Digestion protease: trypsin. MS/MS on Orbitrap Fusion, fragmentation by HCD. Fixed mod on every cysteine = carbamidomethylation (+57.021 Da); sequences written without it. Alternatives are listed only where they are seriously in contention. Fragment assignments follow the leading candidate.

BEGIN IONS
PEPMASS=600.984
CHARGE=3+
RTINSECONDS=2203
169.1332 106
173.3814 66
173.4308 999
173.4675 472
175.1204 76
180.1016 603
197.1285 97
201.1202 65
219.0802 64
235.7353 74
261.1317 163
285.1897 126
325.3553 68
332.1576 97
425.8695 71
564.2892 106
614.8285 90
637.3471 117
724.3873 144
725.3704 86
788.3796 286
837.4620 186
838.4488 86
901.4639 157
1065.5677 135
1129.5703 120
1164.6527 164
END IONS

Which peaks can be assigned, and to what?
788.38 is y6, 837.46 is y7-CH4SO, 1164.65 is y10-CH4SO, 261.13 is b2, 901.46 is y7, 1129.57 is y9, 637.35 is y5-CH4SO, 564.29 is y4, 197.13 is b2-CH4SO, 614.83 is y10++, 175.12 is y1

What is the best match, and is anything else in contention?
LM[+15.9949]AAGIVDILSHLM[+15.9949]ER
Est. probability: 99%

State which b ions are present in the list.
b2.

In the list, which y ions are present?
y1, y4, y6, y7, y9 and y10.

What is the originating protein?
Alcohol dehydrogenase, iron-dependent (bdhA, D5RDA9), residues 192 to 207.

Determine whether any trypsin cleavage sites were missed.
There are none.